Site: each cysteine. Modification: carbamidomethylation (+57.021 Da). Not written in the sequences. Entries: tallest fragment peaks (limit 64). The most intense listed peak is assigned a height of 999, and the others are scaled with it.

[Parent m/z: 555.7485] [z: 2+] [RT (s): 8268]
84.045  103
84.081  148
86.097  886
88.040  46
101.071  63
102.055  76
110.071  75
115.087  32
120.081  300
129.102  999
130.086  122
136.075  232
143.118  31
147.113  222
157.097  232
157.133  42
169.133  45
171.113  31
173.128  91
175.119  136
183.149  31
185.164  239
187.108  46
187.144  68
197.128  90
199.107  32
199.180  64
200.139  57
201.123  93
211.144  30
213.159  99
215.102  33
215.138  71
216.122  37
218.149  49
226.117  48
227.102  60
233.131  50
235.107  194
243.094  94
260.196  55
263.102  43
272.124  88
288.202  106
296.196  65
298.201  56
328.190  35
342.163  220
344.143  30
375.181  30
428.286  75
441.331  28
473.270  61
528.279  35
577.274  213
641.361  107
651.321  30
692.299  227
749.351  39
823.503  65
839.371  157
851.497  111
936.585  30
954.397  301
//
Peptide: GVDFDCELR
Assignment confidence: secure
Other contenders: n/a
Chemical formula: C46H71N13O17S
Monoisotopic mass: 1109.4812 Da
Error: +1.2 ppm
Bonds covered: 6 of 8
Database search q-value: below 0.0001
Source protein: Heterogeneous nuclear ribonucleoprotein K (hnrnpk, F1QWB4)
Species: Danio rerio
Neutral mass: 1109.482 Da
Fragment assignments:
175.119	y1 +R
288.202	y2 +L
577.274	y4 +CE
692.299	y5 +D
839.371	y6 +F
954.397	y7 +D
157.097	b2 +GV
272.124	b3 +D
129.102	a2
187.108	internal-VD-CO
215.102	internal-VD
235.107	internal-DF-CO
263.102	internal-DF
84.045	imm. E-H2O
86.097	imm. L/I
88.040	imm. D
102.055	imm. E
120.081	imm. F

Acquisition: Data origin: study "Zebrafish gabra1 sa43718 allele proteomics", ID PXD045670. Sample source (organism): Danio rerio. Experimental condition: material: whole brain homogenate. Protein digestion was performed with trypsin. Instrument used: Q Exactive.